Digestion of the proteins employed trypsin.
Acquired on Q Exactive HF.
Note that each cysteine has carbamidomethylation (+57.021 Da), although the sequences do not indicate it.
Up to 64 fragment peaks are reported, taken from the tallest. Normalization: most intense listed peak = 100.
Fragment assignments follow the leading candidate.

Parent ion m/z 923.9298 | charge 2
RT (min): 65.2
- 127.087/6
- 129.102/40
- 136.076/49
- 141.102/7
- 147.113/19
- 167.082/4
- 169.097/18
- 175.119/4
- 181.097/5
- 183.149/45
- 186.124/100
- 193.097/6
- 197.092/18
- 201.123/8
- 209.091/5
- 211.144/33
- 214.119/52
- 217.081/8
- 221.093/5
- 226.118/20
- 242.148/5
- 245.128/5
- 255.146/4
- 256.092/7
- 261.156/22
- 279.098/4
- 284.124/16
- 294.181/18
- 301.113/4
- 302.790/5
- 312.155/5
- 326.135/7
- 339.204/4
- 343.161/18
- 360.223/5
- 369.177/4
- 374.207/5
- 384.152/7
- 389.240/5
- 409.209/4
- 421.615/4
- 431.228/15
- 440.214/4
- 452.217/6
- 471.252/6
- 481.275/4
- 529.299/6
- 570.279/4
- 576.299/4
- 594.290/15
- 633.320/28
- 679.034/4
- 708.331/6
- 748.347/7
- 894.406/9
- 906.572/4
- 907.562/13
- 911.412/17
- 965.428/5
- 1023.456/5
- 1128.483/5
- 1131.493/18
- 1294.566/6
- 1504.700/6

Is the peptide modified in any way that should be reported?
Negative.

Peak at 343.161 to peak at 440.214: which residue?
The spacing of 97.053 matches proline (P), whose residue mass is 97.053.

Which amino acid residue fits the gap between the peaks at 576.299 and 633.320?
The gap is 57.021, which matches glycine (G), residue mass 57.021.

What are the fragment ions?
129.102 [y1-18] | 136.076 [imm. Y] | 147.113 [y1] | 183.149 [int PL-28] | 186.124 [a2] | 193.097 [int YG-28] | 197.092 [b2-17] | 211.144 [int PL] | 214.119 [b2] | 217.081 [int SE] | 221.093 [int YG] | 261.156 [y2] | 279.098 [int YD] | 326.135 [b3-17] | 343.161 [b3] | 360.223 [y3] | 374.207 [int PLY] | 431.228 [int PLYG] | 440.214 [b4] | 471.252 [y4-18] | 576.299 [y5] | 594.290 [int PLYGY] | 633.320 [y6] | 748.347 [y7] | 911.412 [y8] | 1131.493 [y10] | 1294.566 [y11] | 1504.700 [y13]

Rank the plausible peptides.
NVEPLYGYYDGSEVNK
ID confidence: very strong

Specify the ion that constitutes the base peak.
The peak at m/z 186.124 is the ion a2, which here means the first 2 residues (NV), charge 1+, minus CO.

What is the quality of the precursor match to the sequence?
From the calculated m/z, 923.9283, an error of +1.6 ppm follows.

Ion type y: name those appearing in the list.
y1, y2, y3, y5, y6, y7, y8, y10, y11 and y13.